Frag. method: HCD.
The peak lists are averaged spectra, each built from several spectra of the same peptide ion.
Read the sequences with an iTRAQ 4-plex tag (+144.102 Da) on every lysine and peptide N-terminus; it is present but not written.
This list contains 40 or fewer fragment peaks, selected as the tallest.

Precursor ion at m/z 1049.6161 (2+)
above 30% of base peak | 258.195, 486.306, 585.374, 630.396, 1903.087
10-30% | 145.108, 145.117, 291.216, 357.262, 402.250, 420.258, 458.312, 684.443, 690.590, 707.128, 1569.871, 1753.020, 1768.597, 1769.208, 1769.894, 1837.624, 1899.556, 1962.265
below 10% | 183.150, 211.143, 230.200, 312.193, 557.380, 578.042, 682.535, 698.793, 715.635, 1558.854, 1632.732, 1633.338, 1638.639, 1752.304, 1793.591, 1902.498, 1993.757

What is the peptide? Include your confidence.
IVEVVAETTAPLTPIEK [0.99]

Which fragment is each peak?
291.216: y1 | 420.258: y2 | 630.396: y4 | 258.195: b1 | 357.262: b2 | 486.306: b3 | 585.374: b4 | 684.443: b5 | 402.250: y2-18 | 230.200: a1 | 458.312: a3 | 557.380: a4 | 183.150: int(PL-28) | 211.143: int(PL) | 312.193: int(PLT) | 145.108: tag ion

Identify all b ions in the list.
b1, b2, b3, b4 and b5.

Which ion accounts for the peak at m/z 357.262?
m/z 357.262 is identified as b2, representing the first 2 residues (IV), charge 1+.

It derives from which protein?
Protein TIC 62, chloroplastic (TIC62, Q8H0U5), residues 305 to 321.